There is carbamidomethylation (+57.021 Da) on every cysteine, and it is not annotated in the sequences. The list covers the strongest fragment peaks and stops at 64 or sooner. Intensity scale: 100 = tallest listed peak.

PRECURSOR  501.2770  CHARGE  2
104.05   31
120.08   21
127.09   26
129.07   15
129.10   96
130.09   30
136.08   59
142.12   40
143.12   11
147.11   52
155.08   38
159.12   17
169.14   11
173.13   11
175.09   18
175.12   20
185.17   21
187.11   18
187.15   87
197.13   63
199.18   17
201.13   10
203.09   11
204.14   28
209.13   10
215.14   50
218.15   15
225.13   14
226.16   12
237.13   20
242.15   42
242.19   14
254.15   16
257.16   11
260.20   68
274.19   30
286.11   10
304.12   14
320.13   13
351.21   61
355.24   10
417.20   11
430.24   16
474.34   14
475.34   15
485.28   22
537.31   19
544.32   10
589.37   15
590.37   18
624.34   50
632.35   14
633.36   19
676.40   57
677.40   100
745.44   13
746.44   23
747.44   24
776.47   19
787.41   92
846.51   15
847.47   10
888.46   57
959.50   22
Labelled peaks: 147.11 is y(1) +K | 204.14 is y(2) +G | 351.21 is y(3) +F | 537.31 is y(5) +SV | 624.34 is y(6) +S | 787.41 is y(7) +Y | 888.46 is y(8) +T | 215.14 is b(2) +IT | 129.10 is y(1)-H2O | 130.09 is y(1)-NH3 | 187.11 is y(2)-NH3 | 197.13 is b(2)-H2O | 187.15 is a(2) | 120.08 is imm(F) | 136.08 is imm(Y)
Possible identities:
  ITYSSVFGK (high)
Modifications: none | Matched intensity: 43% | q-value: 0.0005 | From protein: LssY-like C-terminal domain-containing protein (CKN69_09985, A0A5F0MTJ7) | Residues: 105-113 | Neutral mass: 1000.539 Da | Stretches of unproven order: S5-V6

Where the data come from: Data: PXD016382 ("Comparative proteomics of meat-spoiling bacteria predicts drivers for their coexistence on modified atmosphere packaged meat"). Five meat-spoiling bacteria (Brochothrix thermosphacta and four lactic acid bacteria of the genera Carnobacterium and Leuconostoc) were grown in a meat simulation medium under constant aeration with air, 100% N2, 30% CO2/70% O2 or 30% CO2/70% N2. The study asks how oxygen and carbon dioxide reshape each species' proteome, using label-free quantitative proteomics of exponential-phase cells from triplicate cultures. Enzyme: trypsin. Spectra from Q Exactive HF-X, fragmentation method HCD.